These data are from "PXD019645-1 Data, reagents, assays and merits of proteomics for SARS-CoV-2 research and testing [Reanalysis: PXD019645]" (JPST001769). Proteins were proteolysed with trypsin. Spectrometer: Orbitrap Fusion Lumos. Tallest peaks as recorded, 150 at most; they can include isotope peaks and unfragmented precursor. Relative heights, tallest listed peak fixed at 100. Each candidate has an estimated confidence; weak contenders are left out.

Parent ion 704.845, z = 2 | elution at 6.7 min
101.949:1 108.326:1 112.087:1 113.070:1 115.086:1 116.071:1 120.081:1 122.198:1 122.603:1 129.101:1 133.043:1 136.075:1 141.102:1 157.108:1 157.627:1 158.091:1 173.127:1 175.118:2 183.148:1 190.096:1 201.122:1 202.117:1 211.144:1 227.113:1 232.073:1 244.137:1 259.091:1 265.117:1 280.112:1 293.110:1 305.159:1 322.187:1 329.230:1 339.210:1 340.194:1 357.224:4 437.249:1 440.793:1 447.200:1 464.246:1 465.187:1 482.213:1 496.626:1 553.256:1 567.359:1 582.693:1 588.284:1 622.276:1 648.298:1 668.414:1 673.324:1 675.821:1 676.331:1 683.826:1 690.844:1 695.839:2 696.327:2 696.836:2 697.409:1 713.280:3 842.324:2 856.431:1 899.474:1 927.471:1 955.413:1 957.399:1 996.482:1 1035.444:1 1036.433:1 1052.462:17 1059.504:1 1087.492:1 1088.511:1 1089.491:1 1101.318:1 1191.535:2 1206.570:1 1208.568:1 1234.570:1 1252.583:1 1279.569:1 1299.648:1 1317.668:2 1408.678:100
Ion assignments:
y1+	175.118
y2+	322.187
y3+	482.213
y4+	553.256
y5+	713.280
y6+	842.324
y7+	955.413
y8+	1052.462
y9+	1208.568
y10++	648.298
b2+	201.122
b3+	357.224
b5+	567.359
b7+	856.431
b8+	927.471
b8++	464.246
b9+	1087.492
b10+	1234.570
y1-H2O+	157.108
y1-NH3+	158.091
y2-NH3+	305.159
y3-NH3+	465.187
y8-NH3+	1035.444
y9-NH3+	1191.535
b3-H2O+	339.210
b3-NH3+	340.194
b4-NH3+	437.249
a2+	173.127
a3+	329.230
a8+	899.474
a9+	1059.504
a10+	1206.570
precursor-H2O++	695.839
precursor-NH3++	696.327
precursor+	1408.678
immonium R-NH3	112.087
immonium F	120.081
immonium C(cam)	133.043
Best candidate: LSRPLEC(cam)AC(cam)FR 0.99
Mods: carbamidomethylation on C7 and carbamidomethylation on C9; Formula: C59H97N19O17S2; Matched intensity: 89%; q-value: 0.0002; Neutral mass: 1407.675 Da; Order not shown by the fragments: none